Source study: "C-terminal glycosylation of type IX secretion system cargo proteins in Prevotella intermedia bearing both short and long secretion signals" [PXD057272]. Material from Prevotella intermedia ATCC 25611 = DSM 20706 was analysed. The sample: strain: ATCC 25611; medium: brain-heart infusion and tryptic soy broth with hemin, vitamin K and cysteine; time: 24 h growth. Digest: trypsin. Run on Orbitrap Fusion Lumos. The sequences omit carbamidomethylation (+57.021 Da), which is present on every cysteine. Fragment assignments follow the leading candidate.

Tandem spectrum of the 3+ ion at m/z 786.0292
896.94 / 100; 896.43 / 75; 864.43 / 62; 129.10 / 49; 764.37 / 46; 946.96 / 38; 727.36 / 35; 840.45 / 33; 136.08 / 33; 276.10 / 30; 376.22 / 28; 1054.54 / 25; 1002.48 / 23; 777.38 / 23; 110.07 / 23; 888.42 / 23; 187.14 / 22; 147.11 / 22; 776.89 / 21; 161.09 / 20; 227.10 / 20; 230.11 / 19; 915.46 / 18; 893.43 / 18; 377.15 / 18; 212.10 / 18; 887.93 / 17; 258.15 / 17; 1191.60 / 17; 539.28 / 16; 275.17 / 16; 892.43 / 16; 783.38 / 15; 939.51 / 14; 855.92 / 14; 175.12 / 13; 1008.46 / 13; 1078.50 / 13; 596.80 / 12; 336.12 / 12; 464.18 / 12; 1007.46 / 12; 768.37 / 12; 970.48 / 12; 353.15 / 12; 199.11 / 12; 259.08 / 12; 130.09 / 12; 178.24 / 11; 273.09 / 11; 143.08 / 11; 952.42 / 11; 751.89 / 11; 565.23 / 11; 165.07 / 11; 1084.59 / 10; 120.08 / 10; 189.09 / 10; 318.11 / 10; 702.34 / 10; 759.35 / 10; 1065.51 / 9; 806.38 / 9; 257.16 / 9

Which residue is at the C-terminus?
The residue is lysine (K).

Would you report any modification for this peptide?
Yes, the peptide has oxidation on M3 and oxidation on M10.

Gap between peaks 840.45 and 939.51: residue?
The gap amounts to 99.06; the matching residue is valine (V) at residue mass 99.07.

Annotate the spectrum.
y1 147.11
y2 275.17
y3 376.22
y4 539.28
y6 727.36
y7 840.45
y8 939.51
y9 1054.54
y10 1191.60
y13²⁺ 783.38
y15²⁺ 896.43
y16²⁺ 946.96
b2 189.09
b3 336.12
b4 464.18
b5 565.23
y1-H2O 129.10
y1-NH3 130.09
y2-H2O 257.16
y2-NH3 258.15
y15-CH4SO²⁺ 864.43
y15-NH3²⁺ 887.93
b3-H2O 318.11
a2 161.09
internal-TP 199.11
internal-QT-H2O 212.10
internal-PE 227.10
internal-QT 230.11
internal-M[+15.9949]Q 276.10
internal-M[+15.9949]QT 377.15
imm. H 110.07
imm. Y 136.08
y15-NH3²⁺+i 888.42
y15²⁺+i 896.94

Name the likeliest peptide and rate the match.
TSM[+15.9949]QTPEINM[+15.9949]HDVLSTYTQK (almost certain, 99%)

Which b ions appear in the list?
b2, b3, b4 and b5.